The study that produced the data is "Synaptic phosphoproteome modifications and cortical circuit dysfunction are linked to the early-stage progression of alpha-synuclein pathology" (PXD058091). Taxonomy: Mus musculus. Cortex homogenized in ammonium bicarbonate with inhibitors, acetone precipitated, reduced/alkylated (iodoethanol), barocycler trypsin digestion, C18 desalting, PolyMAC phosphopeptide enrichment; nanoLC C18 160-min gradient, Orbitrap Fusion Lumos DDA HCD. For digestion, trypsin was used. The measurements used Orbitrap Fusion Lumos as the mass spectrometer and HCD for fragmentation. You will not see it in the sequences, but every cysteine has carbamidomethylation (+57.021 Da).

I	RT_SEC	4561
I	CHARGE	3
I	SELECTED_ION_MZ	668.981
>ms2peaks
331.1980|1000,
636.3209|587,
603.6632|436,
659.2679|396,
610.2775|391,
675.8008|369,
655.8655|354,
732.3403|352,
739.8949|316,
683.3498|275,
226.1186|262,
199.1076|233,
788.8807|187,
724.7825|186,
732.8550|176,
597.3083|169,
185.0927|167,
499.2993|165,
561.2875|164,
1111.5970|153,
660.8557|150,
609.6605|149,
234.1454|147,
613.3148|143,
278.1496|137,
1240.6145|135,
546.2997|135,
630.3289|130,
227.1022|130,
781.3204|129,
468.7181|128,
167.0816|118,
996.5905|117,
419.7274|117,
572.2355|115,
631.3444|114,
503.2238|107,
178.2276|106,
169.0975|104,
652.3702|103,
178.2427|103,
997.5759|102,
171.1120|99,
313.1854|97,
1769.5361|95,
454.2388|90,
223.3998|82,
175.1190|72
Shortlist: {"RS[Phospho]LDRLDS[Phospho]VDMLLPSK": 0.99}
Elemental formula: C78H139N23O32P2S
Monoisotopic mass: 2003.9152 Da
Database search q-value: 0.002
Protein: Disks large-associated protein 4 (Dlgap4, B1AZP2)
Location: 414-429
Protein's organism: Mus musculus
Precursor neutral mass: 2003.921 Da
Residues the ladder does not order: R1-D7, S8-D10, S15-K16
Peak assignments:
167.0816 PS-H2O internal
185.0927 PS internal
234.1454 y2
313.1854 y3-H2O
331.1980 y3
419.7274 b7-H3PO4 2+
454.2388 b4-H3PO4
468.7181 b7 2+
503.2238 b8-H3PO4 2+
610.2775 b10-H3PO4 2+
636.3209 prec-H3PO4 3+
659.2679 b10 2+
675.8008 b11-H3PO4 2+
724.7825 b11 2+
732.3403 b12-H3PO4 2+
781.3204 b12 2+
788.8807 b13-H3PO4 2+